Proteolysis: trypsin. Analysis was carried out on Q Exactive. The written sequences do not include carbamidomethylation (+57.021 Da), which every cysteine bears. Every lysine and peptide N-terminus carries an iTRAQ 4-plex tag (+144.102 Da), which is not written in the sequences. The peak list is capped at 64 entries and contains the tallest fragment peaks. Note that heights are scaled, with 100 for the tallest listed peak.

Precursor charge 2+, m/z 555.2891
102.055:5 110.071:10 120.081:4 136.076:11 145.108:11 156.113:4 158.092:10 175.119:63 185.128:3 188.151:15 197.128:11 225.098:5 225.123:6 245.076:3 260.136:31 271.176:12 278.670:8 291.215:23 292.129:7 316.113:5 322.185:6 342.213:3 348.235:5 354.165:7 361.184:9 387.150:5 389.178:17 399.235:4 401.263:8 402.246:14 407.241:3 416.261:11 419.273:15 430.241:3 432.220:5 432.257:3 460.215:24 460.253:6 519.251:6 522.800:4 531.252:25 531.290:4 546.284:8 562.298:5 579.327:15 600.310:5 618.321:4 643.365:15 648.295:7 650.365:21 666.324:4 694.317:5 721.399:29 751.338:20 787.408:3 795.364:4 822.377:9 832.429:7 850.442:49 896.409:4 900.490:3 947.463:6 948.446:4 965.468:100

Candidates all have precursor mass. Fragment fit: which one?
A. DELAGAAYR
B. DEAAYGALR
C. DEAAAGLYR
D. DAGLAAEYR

The answer is DEAAYGALR, option B. Count of matched b and y ions: 5 for A, 13 for B, 9 for C and 4 for D.

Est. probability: 0.99
Assignments: 175.12 (y1) | 416.26 (y4) | 579.33 (y5) | 650.37 (y6) | 721.40 (y7) | 850.44 (y8) | 260.14 (b1) | 389.18 (b2) | 460.22 (b3) | 531.25 (b4) | 694.32 (b5) | 751.34 (b6) | 822.38 (b7) | 158.09 (y1-NH3) | 271.18 (y2-NH3) | 342.21 (y3-NH3) | 399.24 (y4-NH3) | 562.30 (y5-NH3) | 832.43 (y8-H2O) | 361.18 (a2) | 432.22 (a3) | 666.32 (a5) | 546.28 (parent-H2O++) | 185.13 (AL internal) | 292.13 (AYG internal) | 102.06 (E immonium) | 136.08 (Y immonium) | 145.11 (cleaved tag)